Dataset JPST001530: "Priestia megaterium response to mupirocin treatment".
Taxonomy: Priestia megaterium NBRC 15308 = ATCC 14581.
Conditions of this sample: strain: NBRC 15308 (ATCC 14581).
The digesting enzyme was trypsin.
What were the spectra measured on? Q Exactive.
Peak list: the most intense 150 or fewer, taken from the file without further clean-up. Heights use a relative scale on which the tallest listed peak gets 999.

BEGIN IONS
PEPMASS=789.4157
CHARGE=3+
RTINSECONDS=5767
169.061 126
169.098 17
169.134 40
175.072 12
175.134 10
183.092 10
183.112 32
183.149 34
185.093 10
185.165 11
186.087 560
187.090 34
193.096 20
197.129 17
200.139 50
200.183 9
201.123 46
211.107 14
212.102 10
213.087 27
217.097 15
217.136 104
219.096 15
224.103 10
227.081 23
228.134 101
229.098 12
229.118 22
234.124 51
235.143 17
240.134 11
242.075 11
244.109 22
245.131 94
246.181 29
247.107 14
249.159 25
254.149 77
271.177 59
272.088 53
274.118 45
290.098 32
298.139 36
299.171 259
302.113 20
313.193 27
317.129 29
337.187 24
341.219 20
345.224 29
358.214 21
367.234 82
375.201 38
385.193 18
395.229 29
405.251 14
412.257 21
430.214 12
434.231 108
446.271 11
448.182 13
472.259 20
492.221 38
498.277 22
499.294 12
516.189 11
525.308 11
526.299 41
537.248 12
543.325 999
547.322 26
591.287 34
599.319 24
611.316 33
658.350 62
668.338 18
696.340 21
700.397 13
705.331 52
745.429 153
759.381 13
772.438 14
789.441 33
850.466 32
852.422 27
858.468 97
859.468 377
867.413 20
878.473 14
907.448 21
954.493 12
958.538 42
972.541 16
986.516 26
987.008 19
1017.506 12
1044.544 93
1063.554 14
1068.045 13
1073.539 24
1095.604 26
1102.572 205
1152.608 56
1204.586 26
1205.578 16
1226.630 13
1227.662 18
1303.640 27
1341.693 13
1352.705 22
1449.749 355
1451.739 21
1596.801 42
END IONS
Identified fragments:
| m/z | ion |
|---|---|
| 169.061 | b2-NH3 |
| 186.087 | b2 |
| 187.090 | b2 iso1 |
| 246.181 | y2 |
| 271.177 | a3 |
| 298.139 | int PAE |
| 299.171 | b3 |
| 341.219 | int NIL |
| 358.214 | int ILM |
| 375.201 | int INF |
| 395.229 | b4-NH3 |
| 412.257 | b4 |
| 472.259 | int NILM |
| 492.221 | int PAEGH |
| 547.322 | y5 |
| 591.287 | int PAEGHV |
| 599.319 | int PTLGMV |
| 668.338 | y13-NH3++ |
| 696.340 | b13-NH3++ |
| 745.429 | y7 |
| 859.468 | y8 |
| 958.538 | y9 |
| 986.516 | b19-H2O++ |
| 1095.604 | y10 |
| 1152.608 | y11 |
| 1352.705 | y13 |
| 1449.749 | y14 |
| 1596.801 | y15 |
Ranked matches:
1) ANILMINFPAEGHVNPTLGMVK (prob. 99%)
Mods: none
Mass error: -1.4 ppm
Explained intensity: 41%
Cleavages seen: 13 of 21
Species: Priestia megaterium
Neutral mass: 2365.225 Da
Residues the ladder does not order: A1-N2, M5-N7, A10-E11, P16-T17, L18-M20, V21-K22
Apparently also in the isolation window: SSDWGWSIDPTGLR (2+, m/z 788.87): b2 175.072, b3 290.098, y3 345.224, y4 446.271, y5 543.325, y6 658.350, y8 858.468, y9 1044.544